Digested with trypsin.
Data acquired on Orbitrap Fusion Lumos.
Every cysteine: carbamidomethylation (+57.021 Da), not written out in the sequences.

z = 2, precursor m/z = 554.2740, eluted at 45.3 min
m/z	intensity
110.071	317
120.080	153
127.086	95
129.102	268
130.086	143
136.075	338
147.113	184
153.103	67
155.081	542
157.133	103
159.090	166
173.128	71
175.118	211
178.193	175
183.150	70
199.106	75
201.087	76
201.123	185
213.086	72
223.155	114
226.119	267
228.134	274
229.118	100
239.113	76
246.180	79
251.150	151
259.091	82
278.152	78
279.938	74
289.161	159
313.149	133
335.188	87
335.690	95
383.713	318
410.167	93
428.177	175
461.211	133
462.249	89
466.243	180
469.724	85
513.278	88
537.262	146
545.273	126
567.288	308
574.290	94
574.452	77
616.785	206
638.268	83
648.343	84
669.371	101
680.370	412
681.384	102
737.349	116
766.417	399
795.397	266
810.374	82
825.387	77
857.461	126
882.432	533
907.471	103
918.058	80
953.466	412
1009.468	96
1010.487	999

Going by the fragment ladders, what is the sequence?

Given a precursor m/z of 554.2740 and a charge of 2+, the neutral mass equals 1106.533 Da.

Stepping through the y ions from the C-terminus, beginning from water plus a proton (19.018):
y1 175.118: +156.100 = R
y? 466.243: +291.125 = a mass that would fit Q + Y
y? 567.288: +101.045 = T
y? 680.370: +113.082 = L/I
y? 795.397: +115.027 = D
y? 882.432: +87.035 = S
y? 953.466: +71.034 = A
y? 1010.487: +57.021 = G
Taking the last y ion from MH+ leaves 97.05 = P

b series, N-terminal end first, starting from the mass of a proton (1.007):
b2 155.081: +154.074 = a mass that would fit G + P
b3 226.119: +71.038 = A
b4 313.149: +87.030 = S
b5 428.177: +115.028 = D

Partial sequence: PGASDLT[291.125]R. L = Leu or Ile.

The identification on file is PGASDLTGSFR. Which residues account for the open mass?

291.125 = GSF (calculated 291.122)
Total: 1106.536 Da calculated, 1106.533 Da from the precursor.

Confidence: almost certain, 99%
Matched peaks:
120.080  Imm-F
127.086  a2
155.081  b2
175.118  y1
201.123  int. DL-CO
226.119  b3
229.118  int. DL
313.149  b4
410.167  b5-H2O
428.177  b5
466.243  y4
545.273  parent-H2O++
567.288  y5
680.370  y6
795.397  y7
882.432  y8
953.466  y9
1010.487  y10